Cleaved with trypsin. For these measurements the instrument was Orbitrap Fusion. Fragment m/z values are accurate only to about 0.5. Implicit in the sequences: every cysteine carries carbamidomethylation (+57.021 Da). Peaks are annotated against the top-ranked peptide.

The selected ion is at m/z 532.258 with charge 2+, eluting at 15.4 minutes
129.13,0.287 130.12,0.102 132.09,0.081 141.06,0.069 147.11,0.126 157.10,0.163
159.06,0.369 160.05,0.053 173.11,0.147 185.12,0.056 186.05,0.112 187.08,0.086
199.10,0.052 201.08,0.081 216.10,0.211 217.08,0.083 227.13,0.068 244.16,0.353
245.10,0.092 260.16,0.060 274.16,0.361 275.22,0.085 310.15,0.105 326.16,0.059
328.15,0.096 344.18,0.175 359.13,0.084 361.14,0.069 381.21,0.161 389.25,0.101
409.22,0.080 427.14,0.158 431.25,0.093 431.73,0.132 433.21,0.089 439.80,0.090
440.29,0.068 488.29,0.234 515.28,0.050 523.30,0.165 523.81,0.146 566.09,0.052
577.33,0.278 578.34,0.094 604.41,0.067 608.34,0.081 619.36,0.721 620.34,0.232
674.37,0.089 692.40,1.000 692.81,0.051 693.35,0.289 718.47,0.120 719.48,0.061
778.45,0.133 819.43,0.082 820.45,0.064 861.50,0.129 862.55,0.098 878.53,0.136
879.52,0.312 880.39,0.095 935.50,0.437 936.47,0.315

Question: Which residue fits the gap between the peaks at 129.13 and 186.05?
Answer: Spacing 56.92 -> glycine (G), residue mass 57.02.

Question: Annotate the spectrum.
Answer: 147.11 = y1 | 260.16 = y2 | 577.33 = y5 | 692.40 = y6 | 878.53 = y7 | 439.80 = y7^2 | 935.50 = y8 | 129.13 = b2 | 186.05 = b3 | 674.37 = y6-H2O | 861.50 = y7-NH3 | 344.18 = a4 | 523.30 = parent-H2O^2 | 159.06 = Imm-W | 578.34 = y5+i | 936.47 = y8+i

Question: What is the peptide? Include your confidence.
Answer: GAGWDTDTIK [very strong, 99%]

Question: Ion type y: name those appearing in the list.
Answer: y1, y2, y5, y6, y7 and y8.